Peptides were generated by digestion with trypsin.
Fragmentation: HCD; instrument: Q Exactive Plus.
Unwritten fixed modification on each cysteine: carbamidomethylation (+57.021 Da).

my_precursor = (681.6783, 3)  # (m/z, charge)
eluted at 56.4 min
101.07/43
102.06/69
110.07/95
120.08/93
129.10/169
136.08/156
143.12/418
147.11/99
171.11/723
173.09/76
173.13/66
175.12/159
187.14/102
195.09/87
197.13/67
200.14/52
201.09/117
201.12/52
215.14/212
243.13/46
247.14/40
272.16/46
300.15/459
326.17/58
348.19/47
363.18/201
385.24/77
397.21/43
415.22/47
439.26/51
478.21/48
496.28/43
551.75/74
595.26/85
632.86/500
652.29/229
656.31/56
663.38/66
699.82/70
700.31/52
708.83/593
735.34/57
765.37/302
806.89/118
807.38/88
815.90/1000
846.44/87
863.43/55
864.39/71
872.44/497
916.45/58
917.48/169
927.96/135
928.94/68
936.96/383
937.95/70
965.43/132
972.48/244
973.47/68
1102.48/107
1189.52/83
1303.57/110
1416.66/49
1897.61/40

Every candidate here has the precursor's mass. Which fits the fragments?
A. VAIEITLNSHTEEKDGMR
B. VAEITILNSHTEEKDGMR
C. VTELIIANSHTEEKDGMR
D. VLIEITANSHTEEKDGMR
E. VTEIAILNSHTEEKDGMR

B, sequence VAEITILNSHTEEKDGMR. Matched b and y ions per candidate: 18 for A, 21 for B, 14 for C, 13 for D and 17 for E.

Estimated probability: 99%
Ion assignments: 102.06 [immonium E], 110.07 [immonium H], 143.12 [a2], 171.11 [b2], 173.09 [internal-AE-28], 175.12 [y1], 187.14 [internal-IT-28], 197.13 [internal-IT-18], 201.09 [internal-AE], 215.14 [internal-IT], 243.13 [internal-EI], 272.16 [a3], 300.15 [b3], 363.18 [y3], 415.22 [internal-AEIT], 478.21 [y4], 496.28 [b5-18], 551.75 [y9^2], 595.26 [y10^2], 652.29 [y11^2], 699.82 [y12-18^2], 700.31 [y12-17^2], 708.83 [y12^2], 735.34 [y6], 765.37 [y13^2], 806.89 [y14-18^2], 807.38 [y14-17^2], 815.90 [y14^2], 863.43 [y15-18^2], 864.39 [y7], 872.44 [y15^2], 927.96 [y16-18^2], 936.96 [y16^2], 965.43 [y8], 972.48 [y17^2], 1102.48 [y9], 1189.52 [y10], 1303.57 [y11], 1416.66 [y12]